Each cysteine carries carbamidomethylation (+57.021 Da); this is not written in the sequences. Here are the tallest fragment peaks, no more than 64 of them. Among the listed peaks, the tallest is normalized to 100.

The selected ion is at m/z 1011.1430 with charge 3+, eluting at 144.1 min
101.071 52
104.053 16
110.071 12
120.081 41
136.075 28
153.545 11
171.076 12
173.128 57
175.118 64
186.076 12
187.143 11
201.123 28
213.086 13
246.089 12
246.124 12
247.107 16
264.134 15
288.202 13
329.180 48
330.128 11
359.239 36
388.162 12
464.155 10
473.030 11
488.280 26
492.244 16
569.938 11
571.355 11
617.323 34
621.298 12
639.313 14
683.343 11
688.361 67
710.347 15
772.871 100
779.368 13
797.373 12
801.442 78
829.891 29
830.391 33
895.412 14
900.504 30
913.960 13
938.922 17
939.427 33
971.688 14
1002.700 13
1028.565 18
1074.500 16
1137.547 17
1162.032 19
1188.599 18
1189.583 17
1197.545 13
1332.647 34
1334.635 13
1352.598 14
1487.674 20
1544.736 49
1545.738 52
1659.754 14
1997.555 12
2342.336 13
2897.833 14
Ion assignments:
101.071 imm. Q
104.053 imm. M
120.081 imm. F
136.075 imm. Y
173.128 a2
175.118 y1
201.123 b2
213.086 internal PD
246.089 internal MN
288.202 y2
329.180 b3
330.128 internal AEE
359.239 y3
388.162 internal CQV
488.280 y4
492.244 b4
617.323 y5
621.298 b5-H2O
639.313 b5
688.361 y6
710.347 b6
772.871 y14^2
779.368 b7-H2O
797.373 b7
801.442 y7
829.891 y15^2
830.391 y15^2+i
895.412 y16^2
900.504 y8
938.922 y17^2
939.427 y17^2+i
1028.565 y9
1074.500 y20^2
1137.547 b11-H2O
1188.599 y10
1332.647 y12
1487.674 b14
1544.736 y14
1545.738 y14+i
Putative peptide: SIQYFASSGTLSMNPDGSCQVLAEEAIR, probability 0.99
Intensity explained: 79%
Backbone bonds with an ion: 22 of 27
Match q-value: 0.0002
Source protein: Bm13903 (Bm13903, A0A0H5SA45)
Position in protein: 154-181
Taxon: Brugia malayi
Order not fixed by the main ion series: S1-I2, G9-L11, P15-D16, G17-S18

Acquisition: Species sampled: Brugia malayi. The study maps N-linked glycosylation sites across the proteome of the filarial parasite Brugia malayi at three host stages: adult female worms, adult male worms and microfilariae. Tryptic peptides were deglycosylated with PNGase F in 18O water, either without enrichment (total) or after Fbs1-GYR enrichment of N-glycopeptides. Each stage sample was a pooled lysate analysed in technical triplicate. Conditions of this sample: material: whole worms; time: adult male; treatment: PNGase F deglycosylation in 18O water; extract: total tryptic peptides (no enrichment). Peptides were produced with trypsin as the protease. The peptides were measured on Q Exactive.